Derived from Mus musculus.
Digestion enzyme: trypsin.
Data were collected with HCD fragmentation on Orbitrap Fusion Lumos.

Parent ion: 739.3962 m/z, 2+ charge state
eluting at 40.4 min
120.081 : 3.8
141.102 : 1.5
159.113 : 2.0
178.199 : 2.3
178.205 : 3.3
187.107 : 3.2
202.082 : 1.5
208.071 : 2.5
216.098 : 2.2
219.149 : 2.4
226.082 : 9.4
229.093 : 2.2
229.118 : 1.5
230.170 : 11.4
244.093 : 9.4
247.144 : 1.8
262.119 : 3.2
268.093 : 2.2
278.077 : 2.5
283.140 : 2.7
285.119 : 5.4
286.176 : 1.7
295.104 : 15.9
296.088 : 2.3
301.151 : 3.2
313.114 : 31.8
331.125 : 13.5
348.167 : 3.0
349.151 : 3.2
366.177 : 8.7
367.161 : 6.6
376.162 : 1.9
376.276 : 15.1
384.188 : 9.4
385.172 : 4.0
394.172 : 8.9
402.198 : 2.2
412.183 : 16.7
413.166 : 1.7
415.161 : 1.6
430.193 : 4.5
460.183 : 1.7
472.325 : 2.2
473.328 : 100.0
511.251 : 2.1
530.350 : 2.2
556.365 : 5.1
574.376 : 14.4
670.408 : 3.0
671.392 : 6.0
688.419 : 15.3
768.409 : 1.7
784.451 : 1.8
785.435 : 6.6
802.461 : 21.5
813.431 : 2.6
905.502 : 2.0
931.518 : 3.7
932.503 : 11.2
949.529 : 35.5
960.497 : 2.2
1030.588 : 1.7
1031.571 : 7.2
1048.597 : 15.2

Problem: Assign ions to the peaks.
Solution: 376.276 [y1] | 473.328 [y2] | 574.376 [y3] | 688.419 [y4] | 802.461 [y5] | 949.529 [y6] | 1048.597 [y7] | 244.093 [b2] | 331.125 [b3] | 430.193 [b4] | 556.365 [y3-H2O] | 670.408 [y4-H2O] | 671.392 [y4-NH3] | 784.451 [y5-H2O] | 785.435 [y5-NH3] | 931.518 [y6-H2O] | 932.503 [y6-NH3] | 1030.588 [y7-H2O] | 1031.571 [y7-NH3] | 226.082 [b2-H2O] | 313.114 [b3-H2O] | 412.183 [b4-H2O] | 413.166 [b4-NH3] | 511.251 [b5-H2O] | 216.098 [a2] | 402.198 [a4] | 159.113 [int(SV-CO)] | 187.107 [int(SV)] | 202.082 [int(NS)] | 219.149 [int(VF-CO)] | 229.093 [int(NN)] | 247.144 [int(VF)] | 262.119 [int(FN)] | 283.140 [int(NSV-H2O)] | 286.176 [int(SVV)] | 301.151 [int(NSV)] | 376.162 [int(FNN)] | 120.081 [imm(F)] | 230.170 [intact tag]

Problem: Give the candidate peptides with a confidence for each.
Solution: ENSVVFNNTPK[TMT6plex] (confidence 99%)

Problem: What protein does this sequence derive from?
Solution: Flavin-containing monooxygenase 1 (Fmo1, P50285), residues 308 to 318.

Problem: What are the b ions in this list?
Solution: b2, b3 and b4.